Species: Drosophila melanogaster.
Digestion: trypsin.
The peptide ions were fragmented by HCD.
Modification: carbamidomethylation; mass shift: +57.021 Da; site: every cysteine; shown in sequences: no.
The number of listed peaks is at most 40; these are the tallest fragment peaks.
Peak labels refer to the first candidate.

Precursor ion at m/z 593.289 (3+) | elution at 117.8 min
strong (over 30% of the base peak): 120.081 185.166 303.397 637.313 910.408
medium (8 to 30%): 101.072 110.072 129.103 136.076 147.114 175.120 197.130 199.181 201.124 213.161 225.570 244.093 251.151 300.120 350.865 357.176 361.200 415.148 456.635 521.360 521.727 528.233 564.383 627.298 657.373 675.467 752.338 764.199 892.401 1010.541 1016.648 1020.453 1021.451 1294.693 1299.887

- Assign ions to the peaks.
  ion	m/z
y1	175.120
y2	361.200
y4	637.313
y5	752.338
y7	910.408
b2	213.161
b6	627.298
y7-H2O	892.401
y8-H2O	1020.453
y8-NH3	1021.451
a2	185.166
int(DPS)	300.120
int(DLQ)	357.176
int(DPSD)	415.148
immonium Q	101.072
immonium F	120.081

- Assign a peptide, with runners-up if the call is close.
  LVDPSDLQGTDFEWR
Confidence: confident

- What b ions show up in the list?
  b2 and b6.

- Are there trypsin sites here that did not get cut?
  No missed sites.

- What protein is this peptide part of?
  Large ribosomal subunit protein uL24m (mRpL24, Q9VMY1), residues 151 to 165.